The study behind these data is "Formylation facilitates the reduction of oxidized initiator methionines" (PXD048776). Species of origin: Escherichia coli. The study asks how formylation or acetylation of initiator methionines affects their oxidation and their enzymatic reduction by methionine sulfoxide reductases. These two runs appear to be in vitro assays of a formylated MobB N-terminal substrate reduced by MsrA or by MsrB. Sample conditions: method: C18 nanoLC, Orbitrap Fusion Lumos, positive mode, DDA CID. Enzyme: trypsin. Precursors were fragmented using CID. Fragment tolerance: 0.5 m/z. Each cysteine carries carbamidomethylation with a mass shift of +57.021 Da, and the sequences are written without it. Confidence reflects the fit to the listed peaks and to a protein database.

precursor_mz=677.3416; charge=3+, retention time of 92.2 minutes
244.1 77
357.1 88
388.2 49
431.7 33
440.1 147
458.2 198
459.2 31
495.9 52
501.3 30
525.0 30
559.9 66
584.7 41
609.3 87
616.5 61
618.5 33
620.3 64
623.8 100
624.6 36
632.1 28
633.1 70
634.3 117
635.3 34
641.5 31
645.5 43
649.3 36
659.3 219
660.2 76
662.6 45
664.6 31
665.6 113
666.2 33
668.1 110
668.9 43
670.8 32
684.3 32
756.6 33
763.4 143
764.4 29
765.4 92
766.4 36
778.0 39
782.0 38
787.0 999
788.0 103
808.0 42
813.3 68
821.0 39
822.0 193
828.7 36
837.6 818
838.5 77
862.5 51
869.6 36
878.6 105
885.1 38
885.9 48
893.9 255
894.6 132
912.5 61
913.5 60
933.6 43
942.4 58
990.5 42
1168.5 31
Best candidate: DGALTPEEVQQVM[Oxidation]DLLQK
How sure: 99%
Modifications: oxidation on M13 | Elemental formula: C86H144N22O32S | Bond coverage: 14 of 17 | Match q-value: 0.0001 | Taxon: Escherichia coli | Precursor neutral mass: 2029.003 Da | Order taken from the database: D1-A3, P6-E7
Fragment ions:
244.1 77 b3
357.1 88 b4
388.2 49 y3
431.7 33 y7 2+
440.1 147 b5-H2O
458.2 198 b5
459.2 31 b5 13C
495.9 52 ?
501.3 30 y4
525.0 30 ?
559.9 66 y9 2+
584.7 41 b11 2+
609.3 87 y10 2+
616.5 61 y5
618.5 33 ?
620.3 64 ?
623.8 100 ?
624.6 36 ?
632.1 28 ?
633.1 70 ?
634.3 117 b12 2+
635.3 34 ?
641.5 31 ?
645.5 43 ?
649.3 36 ?
659.3 219 ?
660.2 76 ?
662.6 45 ?
664.6 31 ?
665.6 113 ?
666.2 33 b7-H2O
668.1 110 ?
668.9 43 ?
670.8 32 ?
684.3 32 b7
756.6 33 ?
763.4 143 y6
764.4 29 y6 13C
765.4 92 b14 2+
766.4 36 ?
778.0 39 ?
782.0 38 ?
787.0 999 y13 2+
788.0 103 ?
808.0 42 ?
813.3 68 b8
821.0 39 ?
822.0 193 b15 2+
828.7 36 ?
837.6 818 y14 2+
838.5 77 ?
862.5 51 y7
869.6 36 ?
878.6 105 b16 2+
885.1 38 ?
885.9 48 ?
893.9 255 y15 2+
894.6 132 ?
912.5 61 ?
913.5 60 ?
933.6 43 ?
942.4 58 b17 2+
990.5 42 y8
1168.5 31 b11